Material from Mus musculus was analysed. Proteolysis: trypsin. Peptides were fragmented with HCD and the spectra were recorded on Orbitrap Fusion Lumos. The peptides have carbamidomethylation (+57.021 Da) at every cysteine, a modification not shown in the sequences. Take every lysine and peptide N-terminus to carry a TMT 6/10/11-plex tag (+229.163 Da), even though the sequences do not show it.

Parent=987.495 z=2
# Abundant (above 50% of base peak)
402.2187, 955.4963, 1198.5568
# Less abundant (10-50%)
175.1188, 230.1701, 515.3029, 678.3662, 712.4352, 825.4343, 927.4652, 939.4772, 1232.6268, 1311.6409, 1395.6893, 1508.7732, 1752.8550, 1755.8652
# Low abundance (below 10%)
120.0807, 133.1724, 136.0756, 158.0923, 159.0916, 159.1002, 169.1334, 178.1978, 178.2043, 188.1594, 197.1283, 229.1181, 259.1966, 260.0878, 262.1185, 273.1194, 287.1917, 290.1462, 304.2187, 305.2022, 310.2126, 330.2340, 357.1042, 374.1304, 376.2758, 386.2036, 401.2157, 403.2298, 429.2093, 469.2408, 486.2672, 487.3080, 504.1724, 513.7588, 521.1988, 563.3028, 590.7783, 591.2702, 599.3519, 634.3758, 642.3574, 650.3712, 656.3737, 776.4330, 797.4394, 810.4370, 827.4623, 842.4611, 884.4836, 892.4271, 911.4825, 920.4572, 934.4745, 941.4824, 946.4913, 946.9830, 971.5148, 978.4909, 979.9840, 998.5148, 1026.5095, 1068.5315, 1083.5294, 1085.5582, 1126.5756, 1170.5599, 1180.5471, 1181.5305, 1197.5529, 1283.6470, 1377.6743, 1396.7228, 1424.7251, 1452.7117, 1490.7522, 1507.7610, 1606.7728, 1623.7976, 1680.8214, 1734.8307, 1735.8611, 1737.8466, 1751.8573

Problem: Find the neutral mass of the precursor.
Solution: In daltons, 1972.975, from (m/z − 1.00728) × 2.

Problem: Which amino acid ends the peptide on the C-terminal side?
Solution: Arginine, written R.

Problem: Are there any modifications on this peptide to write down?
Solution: Yes. Modification list: oxidation on M12.

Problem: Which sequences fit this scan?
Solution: GDIYFNSGDLLM(ox)IDR
P(correct): 0.99

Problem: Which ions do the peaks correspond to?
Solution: y(1) = 175.1188 | y(2) = 290.1462 | y(3) = 403.2298 | y(6) = 776.4330 | b(1) = 287.1917 | b(2) = 402.2187 | b(3) = 515.3029 | b(4) = 678.3662 | b(5) = 825.4343 | b(6) = 939.4772 | b(7) = 1026.5095 | b(8) = 1083.5294 | b(9) = 1198.5568 | b(10) = 1311.6409 | b(11) = 1424.7251 | y(1)-NH3 = 158.0923 | y(2)-NH3 = 273.1194 | y(3)-NH3 = 386.2036 | y(4)-CH4SO = 486.2672 | y(5)-CH4SO = 599.3519 | y(6)-CH4SO = 712.4352 | y(7)-CH4SO = 827.4623 | y(8)-CH4SO = 884.4836 | y(9)-CH4SO = 971.5148 | y(10)-CH4SO = 1085.5582 | y(11)-CH4SO = 1232.6268 | y(12)-CH4SO = 1395.6893 | y(13)-CH4SO = 1508.7732 | y(14)-CH4SO = 1623.7976 | b(9)-H2O = 1180.5471 | b(9)-NH3 = 1181.5305 | b(12)-CH4SO = 1507.7610 | a(1) = 259.1966 | a(3) = 487.3080 | a(4) = 650.3712 | a(5) = 797.4394 | a(6) = 911.4825 | a(7) = 998.5148 | a(9) = 1170.5599 | a(10) = 1283.6470 | a(11) = 1396.7228 | p-CH4SO++ = 955.4963 | p-H2O++ = 978.4909 | internal SGD = 260.0878 | internal NSGD = 374.1304 | Imm-F = 120.0807 | Imm-Y = 136.0756 | intact tag = 230.1701